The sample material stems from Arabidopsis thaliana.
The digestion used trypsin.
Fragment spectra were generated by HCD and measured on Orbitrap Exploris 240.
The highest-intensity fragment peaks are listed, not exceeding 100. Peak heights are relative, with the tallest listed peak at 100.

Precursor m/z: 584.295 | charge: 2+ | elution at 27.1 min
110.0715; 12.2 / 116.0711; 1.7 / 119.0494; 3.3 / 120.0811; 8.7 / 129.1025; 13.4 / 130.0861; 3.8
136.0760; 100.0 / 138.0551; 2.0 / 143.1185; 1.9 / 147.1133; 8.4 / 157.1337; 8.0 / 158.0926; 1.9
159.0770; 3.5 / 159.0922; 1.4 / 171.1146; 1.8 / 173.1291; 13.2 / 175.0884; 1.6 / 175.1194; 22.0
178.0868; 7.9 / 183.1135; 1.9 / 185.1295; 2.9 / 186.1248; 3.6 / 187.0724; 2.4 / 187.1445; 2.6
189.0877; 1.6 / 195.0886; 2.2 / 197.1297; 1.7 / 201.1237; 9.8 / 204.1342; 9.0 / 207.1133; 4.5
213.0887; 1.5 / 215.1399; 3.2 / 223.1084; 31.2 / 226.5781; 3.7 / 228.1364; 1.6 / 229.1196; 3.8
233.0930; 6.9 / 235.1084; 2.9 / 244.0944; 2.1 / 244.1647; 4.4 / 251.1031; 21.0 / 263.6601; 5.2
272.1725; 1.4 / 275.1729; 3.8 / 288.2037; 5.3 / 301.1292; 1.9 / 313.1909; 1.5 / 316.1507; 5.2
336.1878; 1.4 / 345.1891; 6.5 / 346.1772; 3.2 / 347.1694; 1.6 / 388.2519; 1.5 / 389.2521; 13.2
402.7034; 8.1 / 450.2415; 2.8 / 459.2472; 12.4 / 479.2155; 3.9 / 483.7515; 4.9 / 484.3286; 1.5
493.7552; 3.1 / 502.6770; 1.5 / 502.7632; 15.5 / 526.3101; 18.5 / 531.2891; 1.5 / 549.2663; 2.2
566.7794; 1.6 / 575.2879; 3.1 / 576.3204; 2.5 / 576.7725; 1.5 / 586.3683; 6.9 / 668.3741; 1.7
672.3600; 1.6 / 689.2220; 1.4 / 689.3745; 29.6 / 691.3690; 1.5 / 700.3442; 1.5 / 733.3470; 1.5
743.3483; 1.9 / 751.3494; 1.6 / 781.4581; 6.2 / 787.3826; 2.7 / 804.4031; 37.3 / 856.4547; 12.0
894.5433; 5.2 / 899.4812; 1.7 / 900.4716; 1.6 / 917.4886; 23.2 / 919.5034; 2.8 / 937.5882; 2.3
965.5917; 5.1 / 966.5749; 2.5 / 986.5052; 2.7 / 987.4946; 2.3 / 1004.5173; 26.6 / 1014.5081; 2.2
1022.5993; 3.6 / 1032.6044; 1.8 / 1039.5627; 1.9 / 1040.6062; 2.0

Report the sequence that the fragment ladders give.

Precursor m/z 584.295, charge 2+, neutral mass 1166.575 Da.

From the C-terminus, the y series, with water plus one proton (19.018) as its origin:
y1 175.1194: +156.1016 = R
y2 288.2037: +113.0843 = L/I
y3 389.2521: +101.0484 = T
y4 526.3101: +137.0580 = H
y5 689.3745: +163.0644 = Y
y6 804.4031: +115.0286 = D
y7 917.4886: +113.0855 = L/I
y8 1004.5173: +87.0287 = S
How far from the last y ion to MH+? 163.07 = Y

The b ladder begins at 1.007 (a proton) and is read from the N-terminus:
b2 251.1031: +250.0958 = possibly S + Y
b4 479.2155: +228.1124 = possibly D + L/I, or E + V, or M + P

With a calculated mass of 1166.572 Da, YSLDYHTIR is the matched peptide. The ladders do not distinguish L from I.

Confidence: 0.99
Marked peaks: 136.08: imm Y, 804.40: y6, 223.11: a2, 689.37: y5, 1004.52: y8, 917.49: y7, 175.12: y1, 251.10: b2, 526.31: y4, 502.76: y8 2+, 389.25: y3, 173.13: internal SL-CO, 459.25: y7 2+, 110.07: imm H, 201.12: internal SL, 402.70: y6 2+, 233.09: b2-H2O, 345.19: y5 2+, 288.20: y2, 263.66: y4 2+, 479.22: b4, 229.12: internal LD, 346.18: b3-H2O, 215.14: internal TI, 493.76: y8-H2O 2+, 575.29: p-H2O 2+, 450.24: y7-H2O 2+, 986.51: y8-H2O, 787.38: y6-NH3, 187.14: internal TI-CO, 987.49: y8-NH3, 301.13: internal YH, 183.11: internal SL-H2O, 158.09: y1-NH3, 899.48: y7-H2O, 197.13: internal TI-H2O
Apparently also in the isolation window: DTVRPVILAGK [z=2] - 147.11: y1, 204.13: y2, 275.17: y3, 316.15: b3, 668.37: b6, 781.46: b7, 894.54: b8, 1022.60: b10